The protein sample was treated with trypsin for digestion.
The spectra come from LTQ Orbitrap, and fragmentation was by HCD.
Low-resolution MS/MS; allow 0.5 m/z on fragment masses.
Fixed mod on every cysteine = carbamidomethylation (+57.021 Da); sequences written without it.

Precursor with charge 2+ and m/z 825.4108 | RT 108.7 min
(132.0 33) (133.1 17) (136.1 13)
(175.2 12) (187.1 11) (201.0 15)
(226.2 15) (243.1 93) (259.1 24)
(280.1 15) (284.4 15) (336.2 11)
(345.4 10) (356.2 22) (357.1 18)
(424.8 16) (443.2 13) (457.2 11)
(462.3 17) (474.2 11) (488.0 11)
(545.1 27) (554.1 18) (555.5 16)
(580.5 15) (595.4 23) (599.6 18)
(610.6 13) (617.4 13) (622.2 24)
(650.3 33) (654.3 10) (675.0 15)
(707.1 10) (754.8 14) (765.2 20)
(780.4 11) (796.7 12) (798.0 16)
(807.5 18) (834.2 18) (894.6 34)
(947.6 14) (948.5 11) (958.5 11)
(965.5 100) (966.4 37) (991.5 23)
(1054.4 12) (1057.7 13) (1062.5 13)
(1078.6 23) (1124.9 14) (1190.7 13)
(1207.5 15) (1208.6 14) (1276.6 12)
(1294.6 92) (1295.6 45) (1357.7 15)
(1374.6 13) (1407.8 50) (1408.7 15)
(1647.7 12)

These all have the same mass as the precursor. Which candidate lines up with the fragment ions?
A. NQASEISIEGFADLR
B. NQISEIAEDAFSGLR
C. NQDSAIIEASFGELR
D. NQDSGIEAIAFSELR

It is B, NQISEIAEDAFSGLR. Matching b and y ions: 5 for A, 13 for B, 4 for C and 3 for D.

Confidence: 99%
Explained peaks:
ion	m/z
y1	175.2
b2-NH3	226.2
b2	243.1
y3	345.4
b3	356.2
b4	443.2
y6	650.3
y8	894.6
y9	965.5
y9 isotope	966.4
b10-NH3	1054.4
y10	1078.6
y11-NH3 or a11	1190.7
y11	1207.5
y11 isotope	1208.6
y12-H2O	1276.6
y12	1294.6
y12 isotope	1295.6
y13	1407.8
y13 isotope	1408.7